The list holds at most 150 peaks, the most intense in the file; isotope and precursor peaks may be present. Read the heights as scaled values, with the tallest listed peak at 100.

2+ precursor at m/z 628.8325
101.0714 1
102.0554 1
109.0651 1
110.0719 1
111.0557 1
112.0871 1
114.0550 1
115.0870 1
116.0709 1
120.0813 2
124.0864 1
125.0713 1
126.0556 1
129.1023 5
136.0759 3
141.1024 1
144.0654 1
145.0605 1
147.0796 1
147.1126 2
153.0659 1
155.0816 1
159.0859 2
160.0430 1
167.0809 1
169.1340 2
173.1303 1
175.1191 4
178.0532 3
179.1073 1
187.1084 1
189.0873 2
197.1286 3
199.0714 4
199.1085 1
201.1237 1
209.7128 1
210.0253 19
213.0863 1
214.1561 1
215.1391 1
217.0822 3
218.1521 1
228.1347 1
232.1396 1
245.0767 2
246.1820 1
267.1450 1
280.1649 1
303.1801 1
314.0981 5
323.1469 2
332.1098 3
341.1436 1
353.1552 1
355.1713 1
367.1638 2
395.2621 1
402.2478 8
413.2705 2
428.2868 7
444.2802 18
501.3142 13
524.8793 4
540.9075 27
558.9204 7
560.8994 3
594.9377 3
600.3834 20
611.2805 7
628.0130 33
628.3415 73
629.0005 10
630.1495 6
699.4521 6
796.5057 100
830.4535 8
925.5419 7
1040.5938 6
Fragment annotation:
- y(1)+ +R, 175.1191
- y(2)+ +G, 232.1396
- y(3)+ +A, 303.1801
- y(4)+ +V, 402.2478
- y(5)+ +V, 501.3142
- y(6)+ +V, 600.3834
- y(7)+ +V, 699.4521
- y(8)+ +P, 796.5057
- y(9)+ +E, 925.5419
- b(2)+ +DT, 217.0822
- b(3)+ +D, 332.1098
- b(2)-H2O+, 199.0714
- b(3)-H2O+, 314.0981
- a(2)+, 189.0873
- internal-PV-CO, 169.1340
- internal-PV, 197.1286
- internal-VAG, 228.1347
- internal-DE, 245.0767
- immonium E, 102.0554
- immonium R-NH3, 112.0871
Interpretation: DTDEPVVVVAGR
Est. probability: 90%
Molecular formula: C53H89N15O20
Monoisotopic mass: 1255.6408 Da
Precursor mass error: +7.6 ppm
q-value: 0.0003
Protein's organism: Chlamydomonas reinhardtii
Stretches of unproven order: D1-T2

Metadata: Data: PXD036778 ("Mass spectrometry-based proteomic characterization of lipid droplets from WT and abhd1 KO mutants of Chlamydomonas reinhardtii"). Organism of origin: Chlamydomonas reinhardtii. Lipid droplets were isolated from nitrogen-starved Chlamydomonas reinhardtii wild type and two abhd1 insertional knockout mutants. Label-free proteomics compares the LD protein composition between the mutants and wild type, with three replicates each. Conditions of this sample: material: isolated lipid droplets; treatment: nitrogen starvation; genotype: wild type. Enzyme: trypsin. Data were collected on Q Exactive HF.